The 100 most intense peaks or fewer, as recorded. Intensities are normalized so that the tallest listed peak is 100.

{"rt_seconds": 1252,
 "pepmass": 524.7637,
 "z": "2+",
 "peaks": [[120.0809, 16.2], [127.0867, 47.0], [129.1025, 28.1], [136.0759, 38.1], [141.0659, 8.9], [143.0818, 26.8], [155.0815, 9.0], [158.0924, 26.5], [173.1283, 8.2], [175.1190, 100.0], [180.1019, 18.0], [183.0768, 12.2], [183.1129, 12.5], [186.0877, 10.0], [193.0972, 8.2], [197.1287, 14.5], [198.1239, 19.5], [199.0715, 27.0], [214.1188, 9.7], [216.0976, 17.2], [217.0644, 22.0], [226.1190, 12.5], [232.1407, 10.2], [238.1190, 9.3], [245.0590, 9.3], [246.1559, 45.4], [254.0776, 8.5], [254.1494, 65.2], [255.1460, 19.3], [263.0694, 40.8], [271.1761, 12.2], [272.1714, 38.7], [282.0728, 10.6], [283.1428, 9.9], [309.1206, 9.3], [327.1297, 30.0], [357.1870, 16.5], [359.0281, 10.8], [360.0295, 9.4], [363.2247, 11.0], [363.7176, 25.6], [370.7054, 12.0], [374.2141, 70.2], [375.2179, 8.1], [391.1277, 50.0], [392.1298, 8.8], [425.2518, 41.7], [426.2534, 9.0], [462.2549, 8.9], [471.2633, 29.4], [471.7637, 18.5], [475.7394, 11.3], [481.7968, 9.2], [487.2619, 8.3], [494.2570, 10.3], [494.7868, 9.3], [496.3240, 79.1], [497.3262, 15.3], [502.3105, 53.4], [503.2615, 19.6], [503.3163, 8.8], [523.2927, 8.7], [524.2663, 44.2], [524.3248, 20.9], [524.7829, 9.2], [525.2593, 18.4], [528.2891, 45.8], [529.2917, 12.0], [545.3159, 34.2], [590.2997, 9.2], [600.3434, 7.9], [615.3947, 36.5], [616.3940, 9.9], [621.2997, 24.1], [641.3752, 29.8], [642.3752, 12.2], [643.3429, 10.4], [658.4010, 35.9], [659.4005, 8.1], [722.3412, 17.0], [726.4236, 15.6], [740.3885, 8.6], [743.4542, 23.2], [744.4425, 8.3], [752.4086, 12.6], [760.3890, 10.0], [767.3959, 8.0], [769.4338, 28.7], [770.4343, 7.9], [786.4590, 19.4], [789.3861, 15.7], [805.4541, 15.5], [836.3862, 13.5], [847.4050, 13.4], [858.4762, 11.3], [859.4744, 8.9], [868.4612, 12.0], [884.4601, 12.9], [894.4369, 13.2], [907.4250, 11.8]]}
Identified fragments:
175.1190,y1
246.1559,y2
374.2141,y3
545.3159,y4
658.4010,y5
786.4590,y6
263.0694,b2
391.1277,b3
158.0924,y1-NH3
357.1870,y3-NH3
528.2891,y4-NH3
641.3752,y5-NH3
769.4338,y6-NH3
884.4601,y7-NH3
199.0715,b2-CH4SO
245.0590,b2-H2O
327.1297,b3-CH4SO
375.2179,y3 13C
392.1298,b3 13C
529.2917,y4-NH3 13C
642.3752,y5-NH3 13C
659.4005,y5 13C
770.4343,y6-NH3 13C
Rank 1: M[+15.9949]DQLK[+43.0058]QAR
ID confidence: 90%
Also possible: none found
Modified residues: oxidation on M1 and carbamylation on K5
Calculated monoisotopic mass: 1047.5131 Da
Matched intensity: 33%
Protein's organism: Salpingoeca rosetta
Neutral mass: 1047.513 Da
Order not fixed by the main ion series: M1-D2

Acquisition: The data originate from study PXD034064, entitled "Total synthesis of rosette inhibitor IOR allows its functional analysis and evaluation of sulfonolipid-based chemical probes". Peptides were generated by digestion with trypsin.